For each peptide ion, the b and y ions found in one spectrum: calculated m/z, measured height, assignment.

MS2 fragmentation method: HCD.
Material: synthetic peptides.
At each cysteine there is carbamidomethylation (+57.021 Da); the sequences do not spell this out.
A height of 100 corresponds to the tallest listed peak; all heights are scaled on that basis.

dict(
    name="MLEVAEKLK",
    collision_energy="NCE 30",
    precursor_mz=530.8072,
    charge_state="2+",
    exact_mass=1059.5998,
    peaks=[(929.567,27.0,"y8"),(914.502,5.0,"b8"),(816.483,100.0,"y7"),(687.440,42.0,"y6"),(673.323,1.0,"b6"),(588.372,35.0,"y5"),(517.334,9.0,"y4"),(473.243,3.0,"b4"),(465.287,18.0,"y8 2+"),(408.745,6.0,"y7 2+"),(388.292,10.0,"y3"),(374.174,26.0,"b3"),(260.197,4.0,"y2"),(245.132,46.0,"b2"),(147.113,19.0,"y1")]
)

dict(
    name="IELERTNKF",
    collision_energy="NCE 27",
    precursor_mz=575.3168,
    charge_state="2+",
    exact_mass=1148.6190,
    peaks=[(1036.542,44.0,"y8"),(907.500,100.0,"y7"),(856.452,29.0,"b7"),(794.416,24.0,"y6"),(742.409,61.0,"b6"),(641.362,10.0,"b5"),(518.775,40.0,"y8 2+"),(492.777,36.0,"b8 2+"),(454.253,34.0,"y7 2+"),(294.181,32.0,"y2"),(243.134,86.0,"b2"),(166.086,34.0,"y1")]
)

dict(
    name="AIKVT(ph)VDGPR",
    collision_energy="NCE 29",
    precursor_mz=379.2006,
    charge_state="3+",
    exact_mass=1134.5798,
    peaks=[(543.289,14.0,"y5"),(532.779,3.0,"y9 2+"),(476.237,14.0,"y8 2+"),(444.220,58.0,"y4"),(412.292,7.0,"b4"),(329.193,100.0,"y3"),(313.223,2.0,"b3"),(272.172,11.0,"y2"),(222.614,1.0,"y4 2+"),(185.128,7.0,"b2"),(175.119,23.0,"y1"),(165.100,2.0,"y3 2+"),(136.589,2.0,"y2 2+")]
)

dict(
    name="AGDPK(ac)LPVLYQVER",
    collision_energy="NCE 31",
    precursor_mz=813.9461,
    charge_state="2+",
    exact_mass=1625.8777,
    peaks=[(1383.799,2.0,"y11"),(1286.747,3.0,"y10"),(1116.641,18.0,"y9"),(1003.557,100.0,"y8"),(906.504,2.0,"y7"),(807.436,5.0,"y6"),(694.352,5.0,"y5"),(692.403,14.0,"y11 2+"),(624.335,18.0,"b6"),(531.289,2.0,"y4"),(511.251,12.0,"b5"),(502.282,1.0,"y8 2+"),(403.230,1.0,"y3"),(341.146,1.0,"b4"),(244.093,2.0,"b3"),(175.119,2.0,"y1")]
)